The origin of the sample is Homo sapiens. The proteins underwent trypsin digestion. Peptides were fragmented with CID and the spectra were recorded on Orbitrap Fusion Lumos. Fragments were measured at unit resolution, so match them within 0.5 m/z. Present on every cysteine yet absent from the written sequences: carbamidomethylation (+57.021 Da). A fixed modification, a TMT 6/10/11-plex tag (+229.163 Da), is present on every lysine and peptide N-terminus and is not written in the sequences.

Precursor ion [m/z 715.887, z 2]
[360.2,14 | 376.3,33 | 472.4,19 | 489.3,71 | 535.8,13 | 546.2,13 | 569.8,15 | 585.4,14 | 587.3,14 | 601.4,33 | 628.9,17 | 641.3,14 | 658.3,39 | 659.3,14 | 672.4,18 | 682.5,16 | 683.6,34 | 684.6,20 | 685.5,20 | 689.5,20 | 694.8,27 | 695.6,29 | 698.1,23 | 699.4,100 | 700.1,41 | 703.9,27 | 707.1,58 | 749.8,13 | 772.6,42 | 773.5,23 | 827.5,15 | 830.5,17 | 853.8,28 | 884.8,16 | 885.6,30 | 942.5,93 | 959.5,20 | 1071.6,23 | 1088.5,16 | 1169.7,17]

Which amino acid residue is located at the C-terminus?
Arginine (R)

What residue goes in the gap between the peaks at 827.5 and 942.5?
The observed gap, 115.0, agrees with the residue mass of aspartate (D), 115.0.

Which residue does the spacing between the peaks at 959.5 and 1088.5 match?
Between the peaks lies a gap of 129.0, matching glutamate (E), for which the residue mass is 129.0.

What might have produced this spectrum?
LEEILDEANR [very strong]

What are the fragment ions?
y3 360.2 | y4 489.3 | y7 830.5 | y8 959.5 | y9 1088.5 | b2 472.4 | b3 601.4 | b5 827.5 | b6 942.5 | b7 1071.6 | precursor-18^2 707.1

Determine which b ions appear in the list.
b2, b3, b5, b6 and b7.

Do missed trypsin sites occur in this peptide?
None were missed.